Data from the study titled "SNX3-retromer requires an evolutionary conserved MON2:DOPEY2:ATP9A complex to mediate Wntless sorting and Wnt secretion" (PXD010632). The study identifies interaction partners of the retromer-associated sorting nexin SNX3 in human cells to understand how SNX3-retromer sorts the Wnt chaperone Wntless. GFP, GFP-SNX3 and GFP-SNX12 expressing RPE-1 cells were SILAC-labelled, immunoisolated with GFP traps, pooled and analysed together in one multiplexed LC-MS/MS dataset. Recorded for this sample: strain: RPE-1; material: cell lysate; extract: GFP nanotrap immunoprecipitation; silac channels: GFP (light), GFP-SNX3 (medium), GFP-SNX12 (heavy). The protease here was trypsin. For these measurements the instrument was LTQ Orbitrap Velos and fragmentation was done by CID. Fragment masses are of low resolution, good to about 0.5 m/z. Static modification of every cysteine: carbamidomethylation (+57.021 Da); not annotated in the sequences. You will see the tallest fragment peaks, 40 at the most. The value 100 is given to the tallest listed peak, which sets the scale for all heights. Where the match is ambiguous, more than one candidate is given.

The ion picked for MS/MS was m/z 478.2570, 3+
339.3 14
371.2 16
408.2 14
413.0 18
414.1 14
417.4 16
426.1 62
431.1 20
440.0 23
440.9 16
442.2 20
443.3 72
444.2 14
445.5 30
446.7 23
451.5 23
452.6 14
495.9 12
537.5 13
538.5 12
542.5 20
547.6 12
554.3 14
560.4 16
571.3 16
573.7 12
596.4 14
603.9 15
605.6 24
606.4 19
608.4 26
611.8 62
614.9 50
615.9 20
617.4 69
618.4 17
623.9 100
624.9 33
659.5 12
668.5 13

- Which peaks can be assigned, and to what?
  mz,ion
339.3,y_3 +PGR(+10)
426.1,y_4 +S
554.3,y_5 +Q
623.9,y_12^2
608.4,b_6
596.4,b_12^2

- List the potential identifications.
  SVGK(+8)VEPSSQSPGR(+10)
Confidence: high, 99%
Alternatives: none

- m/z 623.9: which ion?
  At m/z 623.9 the ion is y_12^2, which denotes the last 12 residues (GKVEPSSQSPGR), charge 2+.

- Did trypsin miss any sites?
  No missed sites.